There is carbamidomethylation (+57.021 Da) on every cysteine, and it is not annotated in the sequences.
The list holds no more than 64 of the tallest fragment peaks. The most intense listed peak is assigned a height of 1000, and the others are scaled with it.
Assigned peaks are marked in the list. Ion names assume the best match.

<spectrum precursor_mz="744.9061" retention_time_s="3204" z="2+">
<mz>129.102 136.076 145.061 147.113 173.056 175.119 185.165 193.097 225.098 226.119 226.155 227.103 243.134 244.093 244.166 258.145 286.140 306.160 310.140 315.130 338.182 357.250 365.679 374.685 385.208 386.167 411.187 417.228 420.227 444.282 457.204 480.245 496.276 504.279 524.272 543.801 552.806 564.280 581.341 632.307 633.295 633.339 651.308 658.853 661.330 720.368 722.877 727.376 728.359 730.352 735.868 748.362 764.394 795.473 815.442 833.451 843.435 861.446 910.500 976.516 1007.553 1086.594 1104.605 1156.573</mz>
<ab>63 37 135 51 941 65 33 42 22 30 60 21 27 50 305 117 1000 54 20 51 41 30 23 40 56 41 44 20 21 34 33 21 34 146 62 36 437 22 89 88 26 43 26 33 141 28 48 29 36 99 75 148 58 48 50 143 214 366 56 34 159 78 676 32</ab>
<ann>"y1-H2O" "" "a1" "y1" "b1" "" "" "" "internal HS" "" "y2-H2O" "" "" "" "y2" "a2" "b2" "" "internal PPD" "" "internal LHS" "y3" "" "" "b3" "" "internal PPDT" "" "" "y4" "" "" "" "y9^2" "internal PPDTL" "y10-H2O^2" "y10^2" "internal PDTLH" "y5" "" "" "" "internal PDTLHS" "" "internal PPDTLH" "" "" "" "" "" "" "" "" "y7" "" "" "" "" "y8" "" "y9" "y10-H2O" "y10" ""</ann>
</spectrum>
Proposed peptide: [Carbamyl]-ELVPPDTLHSLPK
Estimated confidence: confident, 99%
Other candidates: -
Elemental formula: C67H109N17O21 | Bonds covered: 11 of 12 | Order not fixed by the main ion series: T7-L8

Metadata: Species: Homo sapiens. Experimental condition: clinical group: histologically normal; time: adult; material: CD4+ T cells; extract: basic reversed-phase peptide fractionation; method: basic reversed-phase fractionation, LTQ Orbitrap Elite; fraction: 07. Proteins were proteolysed with trypsin. MS2 fragmentation method: HCD.